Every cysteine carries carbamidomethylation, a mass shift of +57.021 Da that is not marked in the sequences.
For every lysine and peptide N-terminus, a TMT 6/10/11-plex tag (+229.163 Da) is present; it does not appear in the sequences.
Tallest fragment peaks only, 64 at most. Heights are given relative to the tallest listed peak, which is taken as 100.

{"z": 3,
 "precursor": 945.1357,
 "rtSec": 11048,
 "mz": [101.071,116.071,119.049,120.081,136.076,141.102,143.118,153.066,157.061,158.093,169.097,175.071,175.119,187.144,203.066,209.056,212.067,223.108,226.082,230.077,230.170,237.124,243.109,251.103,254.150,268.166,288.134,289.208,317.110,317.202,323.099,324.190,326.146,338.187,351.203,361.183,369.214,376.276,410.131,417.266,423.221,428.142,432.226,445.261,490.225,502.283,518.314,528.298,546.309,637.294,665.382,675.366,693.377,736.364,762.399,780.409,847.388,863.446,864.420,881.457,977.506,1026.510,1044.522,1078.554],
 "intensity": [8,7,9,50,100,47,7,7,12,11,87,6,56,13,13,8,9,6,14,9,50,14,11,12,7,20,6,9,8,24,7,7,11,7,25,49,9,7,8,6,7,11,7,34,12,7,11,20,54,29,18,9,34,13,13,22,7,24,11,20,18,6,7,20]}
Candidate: SQTFSTYSDNQPAVTIQVFEGER
Est. probability: 99%
Theoretical neutral mass: 2832.3769 Da; Mass error: +2.9 ppm; Share of listed intensity explained: 82%; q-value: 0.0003; Observed mass: 2832.385 Da; Stretches of unproven order: S8-V14, G21-E22
Peak assignments:
mz,ion
136.076,immonium Y
169.097,int. PA
175.119,y1
546.309,b3
120.081,immonium F
230.170,intact tag
361.183,y3
141.102,int. PA-CO
693.377,b4
445.261,b2
637.294,y5
863.446,b6-H2O
317.202,b1
780.409,b5
528.298,b3-H2O
268.166,int. PAV
881.457,b6
1078.554,y9
665.382,a4
977.506,y8
736.364,y6
203.066,int. SD
762.399,b5-H2O
490.225,y4
251.103,int. YS
243.109,int. NQ
518.314,a3
158.093,y1-NH3
864.420,y7
369.214,int. PAVT
675.366,b4-H2O
230.077,int. DN
289.208,a1
317.110,int. SDN
101.071,immonium Q
847.388,y7-NH3
1044.522,b7
1026.510,b7-H2O
175.071,int. SD-CO
223.108,int. YS-CO
417.266,a2

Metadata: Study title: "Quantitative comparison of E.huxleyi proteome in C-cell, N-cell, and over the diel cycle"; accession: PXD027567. Taxon: Emiliania huxleyi. Quantitative TMT proteomics of whole-cell Emiliania huxleyi proteome over a 24 hour light/dark cycle, and comparing calcifying C-cells with non-calcifying N-cells. The design samples time points across the diel cycle. Protein cleavage by trypsin. Run on Q Exactive HF, fragmented with HCD.